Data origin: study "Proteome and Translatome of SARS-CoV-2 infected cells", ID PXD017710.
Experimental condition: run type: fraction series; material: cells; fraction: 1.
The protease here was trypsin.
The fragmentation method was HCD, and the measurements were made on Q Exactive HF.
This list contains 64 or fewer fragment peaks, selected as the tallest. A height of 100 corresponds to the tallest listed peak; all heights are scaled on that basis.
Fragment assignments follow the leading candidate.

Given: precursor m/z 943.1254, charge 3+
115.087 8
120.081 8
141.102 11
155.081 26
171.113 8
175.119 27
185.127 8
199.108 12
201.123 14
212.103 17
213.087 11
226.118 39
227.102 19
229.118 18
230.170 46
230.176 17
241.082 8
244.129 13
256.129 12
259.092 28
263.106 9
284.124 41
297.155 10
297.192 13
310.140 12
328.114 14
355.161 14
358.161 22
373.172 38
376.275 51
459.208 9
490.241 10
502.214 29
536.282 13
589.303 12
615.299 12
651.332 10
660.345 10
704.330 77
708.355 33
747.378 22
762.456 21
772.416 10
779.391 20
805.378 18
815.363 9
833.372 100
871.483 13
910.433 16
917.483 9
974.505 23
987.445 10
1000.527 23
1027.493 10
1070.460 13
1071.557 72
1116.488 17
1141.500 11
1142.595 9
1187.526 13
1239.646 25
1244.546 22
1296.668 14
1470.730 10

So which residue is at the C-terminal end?
Residue: arginine (R).

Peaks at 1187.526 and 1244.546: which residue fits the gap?
The gap equals 57.020 and corresponds to glycine (G), which has a residue mass of 57.021.

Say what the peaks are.
m/z 833.372: b5+
m/z 704.330: b4+
m/z 1071.557: y10+
m/z 230.170: tag ion
m/z 284.124: EPG internal
m/z 226.118: GPA internal
m/z 175.119: y1+
m/z 1239.646: y12+
m/z 974.505: y9+
m/z 1244.546: b10+
m/z 747.378: y6+
m/z 805.378: a5+
m/z 1116.488: b8+
m/z 212.103: PGG internal
m/z 1296.668: y13+
m/z 355.161: PGEA internal
m/z 1187.526: b9+
m/z 536.282: y10++
m/z 589.303: b3+
m/z 660.345: y5+
m/z 987.445: b7+
m/z 1470.730: y15+
m/z 490.241: y3+
m/z 1142.595: y11+
m/z 917.483: y8+
m/z 815.363: b5-H2O+

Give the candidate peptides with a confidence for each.
[TMT6plex]-ETEDEPGEAGLSSGPAPGGLSGLWER (prob. 99%)

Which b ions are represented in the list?
b3, b4, b5, b7, b8, b9 and b10.

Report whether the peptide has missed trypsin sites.
No, none.

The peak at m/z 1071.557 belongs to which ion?
It is y10+ at m/z 1071.557: the last 10 residues (PGGLSGLWER), charge 1+.

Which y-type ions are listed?
y1, y3, y5, y6, y8, y9, y10, y11, y12, y13 and y15.